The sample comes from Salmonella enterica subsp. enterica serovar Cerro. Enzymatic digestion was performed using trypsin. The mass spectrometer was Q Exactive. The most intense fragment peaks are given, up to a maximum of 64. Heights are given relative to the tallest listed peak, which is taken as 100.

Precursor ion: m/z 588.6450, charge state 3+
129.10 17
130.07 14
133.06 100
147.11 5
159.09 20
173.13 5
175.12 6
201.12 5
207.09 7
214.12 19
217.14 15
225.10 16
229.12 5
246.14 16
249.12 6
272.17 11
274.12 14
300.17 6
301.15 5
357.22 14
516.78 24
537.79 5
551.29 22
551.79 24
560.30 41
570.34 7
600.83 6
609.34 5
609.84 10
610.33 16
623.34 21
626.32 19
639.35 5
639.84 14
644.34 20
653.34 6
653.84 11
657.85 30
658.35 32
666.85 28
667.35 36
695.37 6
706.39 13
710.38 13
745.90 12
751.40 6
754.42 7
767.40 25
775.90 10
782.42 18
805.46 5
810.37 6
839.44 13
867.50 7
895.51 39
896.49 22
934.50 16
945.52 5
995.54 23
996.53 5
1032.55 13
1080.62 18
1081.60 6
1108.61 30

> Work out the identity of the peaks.
133.06: y1, 246.14: y2, 775.90: y14^2+, 214.12: b3, 301.15: b4, 570.34: b6, 839.44: b9, 995.54: b11, 1108.61: b12, 623.34: b13^2+, 666.85: b14^2+, 229.12: y2-17, 751.40: y6-18, 767.40: y14-17^2+, 706.39: b8-18, 657.85: b14-18^2+, 658.35: b14-17^2+, 1080.62: a12, 357.22: int(SLR), 159.09: Imm-W, 667.35: b14^2+ iso1

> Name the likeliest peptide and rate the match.
1) GGVSLRPGDGVIHSWLN (very high)